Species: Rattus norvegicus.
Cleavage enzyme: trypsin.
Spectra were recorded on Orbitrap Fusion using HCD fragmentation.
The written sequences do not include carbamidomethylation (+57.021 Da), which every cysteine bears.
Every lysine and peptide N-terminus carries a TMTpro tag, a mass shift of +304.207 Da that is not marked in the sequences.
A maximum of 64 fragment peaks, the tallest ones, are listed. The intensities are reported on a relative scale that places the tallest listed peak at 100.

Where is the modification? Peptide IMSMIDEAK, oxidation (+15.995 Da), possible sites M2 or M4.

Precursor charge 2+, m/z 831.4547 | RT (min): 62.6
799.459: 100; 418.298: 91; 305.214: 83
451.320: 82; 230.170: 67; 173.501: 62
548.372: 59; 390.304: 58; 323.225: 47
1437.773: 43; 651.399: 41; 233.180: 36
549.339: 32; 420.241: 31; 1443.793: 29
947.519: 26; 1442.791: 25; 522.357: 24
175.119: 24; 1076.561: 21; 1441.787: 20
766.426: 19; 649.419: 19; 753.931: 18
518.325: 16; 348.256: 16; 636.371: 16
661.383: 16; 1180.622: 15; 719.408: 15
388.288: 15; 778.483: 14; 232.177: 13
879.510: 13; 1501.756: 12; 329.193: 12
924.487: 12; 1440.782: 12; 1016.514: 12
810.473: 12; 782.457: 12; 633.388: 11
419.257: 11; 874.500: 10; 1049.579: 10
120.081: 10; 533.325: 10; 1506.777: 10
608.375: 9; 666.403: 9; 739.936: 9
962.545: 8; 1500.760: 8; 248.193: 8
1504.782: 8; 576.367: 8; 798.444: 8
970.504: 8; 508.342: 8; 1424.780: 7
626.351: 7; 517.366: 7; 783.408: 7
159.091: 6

The signal assigned to b2 at 549.339 and b3 at 636.371 is compatible with M4 and not with M2. M4 is the site: IMSM(ox)IDEAK.

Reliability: 99%
Fragment assignments: intact tag (305.214), a1 (390.304), b1 (418.298), y1 (451.320), y2 (522.357), b2 (549.339), a3 (608.375), y3-H2O (633.388), b3 (636.371), y3 (651.399), b4-CH4SO (719.408), y4 (766.426), b4 (783.408), precursor-CH4SO(2+) (799.459), y5 (879.510), b6-CH4SO (947.519), y6-CH4SO (962.545), y7-CH4SO (1049.579), b7-CH4SO (1076.561), y8-CH4SO (1180.622)